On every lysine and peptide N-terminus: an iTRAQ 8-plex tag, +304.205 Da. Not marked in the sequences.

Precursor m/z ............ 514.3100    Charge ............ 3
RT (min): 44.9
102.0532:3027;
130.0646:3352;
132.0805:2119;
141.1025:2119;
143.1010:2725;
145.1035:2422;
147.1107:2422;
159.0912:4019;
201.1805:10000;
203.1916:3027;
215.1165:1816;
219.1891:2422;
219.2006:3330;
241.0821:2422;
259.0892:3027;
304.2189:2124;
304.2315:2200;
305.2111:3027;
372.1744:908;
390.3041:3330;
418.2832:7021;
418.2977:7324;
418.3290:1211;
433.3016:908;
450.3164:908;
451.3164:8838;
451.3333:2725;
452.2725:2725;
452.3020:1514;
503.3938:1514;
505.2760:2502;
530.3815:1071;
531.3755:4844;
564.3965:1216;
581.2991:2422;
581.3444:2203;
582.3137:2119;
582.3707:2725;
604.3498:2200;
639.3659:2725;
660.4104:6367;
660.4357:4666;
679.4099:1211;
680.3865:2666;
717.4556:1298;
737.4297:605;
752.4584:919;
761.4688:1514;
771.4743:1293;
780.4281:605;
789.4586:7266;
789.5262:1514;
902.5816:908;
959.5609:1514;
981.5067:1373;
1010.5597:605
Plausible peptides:
* LIEELGMK (0.99)
Mods: only the fixed ones
Monoisotopic mass: 1539.9156 Da
Mass error: -4.8 ppm
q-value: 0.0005
Protein's organism: Thermococcus eurythermalis
Neutral mass: 1539.908 Da
Residues the ladder does not order: none
Marked peaks:
102.0532:3027 immonium E;
130.0646:3352 none;
132.0805:2119 none;
141.1025:2119 none;
143.1010:2725 none;
145.1035:2422 none;
147.1107:2422 none;
159.0912:4019 none;
201.1805:10000 none;
203.1916:3027 none;
215.1165:1816 none;
219.1891:2422 none;
219.2006:3330 none;
241.0821:2422 none;
259.0892:3027 none;
304.2189:2124 none;
304.2315:2200 none;
305.2111:3027 whole tag;
372.1744:908 internal IEE;
390.3041:3330 a1+;
418.2832:7021 none;
418.2977:7324 b1+;
418.3290:1211 none;
433.3016:908 y1-H2O+;
450.3164:908 none;
451.3164:8838 y1+;
451.3333:2725 none;
452.2725:2725 none;
452.3020:1514 none;
503.3938:1514 a2+;
505.2760:2502 none;
530.3815:1071 none;
531.3755:4844 b2+;
564.3965:1216 none;
581.2991:2422 none;
581.3444:2203 none;
582.3137:2119 none;
582.3707:2725 y2+;
604.3498:2200 none;
639.3659:2725 y3+;
660.4104:6367 none;
660.4357:4666 b3+;
679.4099:1211 none;
680.3865:2666 none;
717.4556:1298 none;
737.4297:605 none;
752.4584:919 y4+;
761.4688:1514 a4+;
771.4743:1293 b4-H2O+;
780.4281:605 none;
789.4586:7266 b4+;
789.5262:1514 none;
902.5816:908 b5+;
959.5609:1514 b6+;
981.5067:1373 none;
1010.5597:605 y6+

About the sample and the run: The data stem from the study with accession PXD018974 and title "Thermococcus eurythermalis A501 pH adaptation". Organism(s): Thermococcus eurythermalis. The proteome of the piezophilic hyperthermophilic archaeon Thermococcus eurythermalis A501 was profiled to study cross-stress adaptation. This dataset covers pH adaptation: cells grown at low pH (pH 4) or high pH (pH 9), compared with optimal conditions (85°C, pH 7, 2.3% NaCl), with four replicate cultures per condition quantified by 8-plex iTRAQ. Sample conditions: strain: A501; material: cells; medium: Thermococcales rich medium; time: mid-exponential phase; mixed conditions: pH 4, pH 7 (control), pH 9; genome: CP008887-CP008888. The digesting enzyme was trypsin. Mass spectrometer: TripleTOF 5600.